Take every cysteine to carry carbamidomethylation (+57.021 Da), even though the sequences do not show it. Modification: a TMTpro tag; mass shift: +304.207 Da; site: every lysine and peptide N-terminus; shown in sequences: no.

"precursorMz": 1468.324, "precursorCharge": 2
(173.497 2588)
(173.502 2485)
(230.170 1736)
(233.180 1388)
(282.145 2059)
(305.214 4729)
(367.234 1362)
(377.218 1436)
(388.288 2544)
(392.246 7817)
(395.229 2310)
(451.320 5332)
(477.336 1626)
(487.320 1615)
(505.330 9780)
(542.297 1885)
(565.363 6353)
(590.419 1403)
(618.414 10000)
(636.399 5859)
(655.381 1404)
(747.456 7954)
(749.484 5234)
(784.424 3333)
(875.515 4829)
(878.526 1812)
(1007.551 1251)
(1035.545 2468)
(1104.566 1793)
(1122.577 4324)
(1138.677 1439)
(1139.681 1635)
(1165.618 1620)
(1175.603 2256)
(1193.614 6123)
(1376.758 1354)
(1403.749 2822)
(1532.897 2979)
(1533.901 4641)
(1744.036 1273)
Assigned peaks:
- y1 +K, 451.320
- y2 +N, 565.363
- y3 +A, 636.399
- y4 +L, 749.484
- y5 +E, 878.526
- y7 +FL, 1138.677
- y11, 1532.897
- b1 +S, 392.246
- b2 +L, 505.330
- b3 +I, 618.414
- b4 +E, 747.456
- b5 +Q, 875.515
- b6 +C, 1035.545
- b7 +S, 1122.577
- b8 +A, 1193.614
- b10 +PL, 1403.749
- b2-H2O, 487.320
- b7-H2O, 1104.566
- b8-H2O, 1175.603
- a2, 477.336
- a3, 590.419
- a6, 1007.551
- a8, 1165.618
- int PPS, 282.145
- int LPPS, 395.229
- int PPSIF, 542.297
- int PPSIFL, 655.381
- intact tag, 305.214
- y7 M+1, 1139.681
- y11 M+1, 1533.901
Putative peptide: SLIEQCSAPLPPSIFLELANK (very strong)
Calculated mass: 2934.6386 Da; Intensity explained: 86%; Cleavages seen: 15 of 20; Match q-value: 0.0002; Order not fixed by the main ion series: P9-L10, P11-I14, F15-L16

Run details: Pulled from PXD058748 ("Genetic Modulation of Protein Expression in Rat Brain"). In terms of species, the sample is from Rattus norvegicus. Conditions of this sample: material: whole brain. Protease: trypsin. Fragmentation: HCD; instrument: Orbitrap Fusion.